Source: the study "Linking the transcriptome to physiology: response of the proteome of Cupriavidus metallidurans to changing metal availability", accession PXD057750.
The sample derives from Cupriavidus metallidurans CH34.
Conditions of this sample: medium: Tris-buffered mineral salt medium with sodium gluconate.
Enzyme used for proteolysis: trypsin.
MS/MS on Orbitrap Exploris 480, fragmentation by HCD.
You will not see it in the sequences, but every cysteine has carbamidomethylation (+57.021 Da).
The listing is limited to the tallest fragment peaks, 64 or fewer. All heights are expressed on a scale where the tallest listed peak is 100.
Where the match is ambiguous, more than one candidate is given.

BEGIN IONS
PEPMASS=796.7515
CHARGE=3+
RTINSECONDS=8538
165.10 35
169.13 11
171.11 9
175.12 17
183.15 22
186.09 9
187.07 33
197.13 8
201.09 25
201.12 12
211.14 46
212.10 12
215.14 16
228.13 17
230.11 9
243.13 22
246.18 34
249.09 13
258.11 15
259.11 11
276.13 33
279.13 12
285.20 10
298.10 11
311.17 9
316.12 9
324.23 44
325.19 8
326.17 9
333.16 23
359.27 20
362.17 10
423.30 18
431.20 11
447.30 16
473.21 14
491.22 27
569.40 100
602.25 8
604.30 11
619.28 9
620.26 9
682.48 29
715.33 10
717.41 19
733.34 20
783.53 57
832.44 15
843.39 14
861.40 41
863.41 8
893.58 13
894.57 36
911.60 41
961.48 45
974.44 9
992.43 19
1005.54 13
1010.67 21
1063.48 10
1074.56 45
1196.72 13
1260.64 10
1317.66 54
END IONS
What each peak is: 246.18 -> y(2)+ +VK, 359.27 -> y(3)+ +I, 569.40 -> y(5)+ +PL, 285.20 -> y(5)++, 682.48 -> y(6)+ +L, 783.53 -> y(7)+ +T, 911.60 -> y(8)+ +Q, 1010.67 -> y(9)+ +V, 1196.72 -> y(11)+ +GE, 243.13 -> b(2)+ +LE, 491.22 -> b(4)+ +TM(ox), 604.30 -> b(5)+ +L, 733.34 -> b(6)+ +E, 861.40 -> b(7)+ +Q, 992.43 -> b(8)+ +M, 1063.48 -> b(9)+ +A, 893.58 -> y(8)-H2O+, 894.57 -> y(8)-NH3+, 447.30 -> y(8)-H2O++, 326.17 -> b(3)-H2O+, 473.21 -> b(4)-H2O+, 715.33 -> b(6)-H2O+, 843.39 -> b(7)-H2O+, 974.44 -> b(8)-H2O+, 215.14 -> a(2)+, 183.15 -> int(LP-CO), 187.07 -> int(EG), 201.09 -> int(AE), 211.14 -> int(LP), 212.10 -> int(QT-H2O), 228.13 -> int(VQ), 230.11 -> int(QT), 249.09 -> int(TM(ox)), 258.11 -> int(EQ), 298.10 -> int(EGE-H2O), 316.12 -> int(EGE), 324.23 -> int(LPL), 362.17 -> int(TM(ox)L), 423.30 -> int(PLIV)
Peptide call: LETM(ox)LEQMAEGEVQTLPLIVK [firm, 99%]
Mods: oxidation on M4; Molecular formula: C104H178N24O35S2; Monoisotopic mass: 2387.2328 Da; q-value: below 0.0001; Observed mass: 2387.233 Da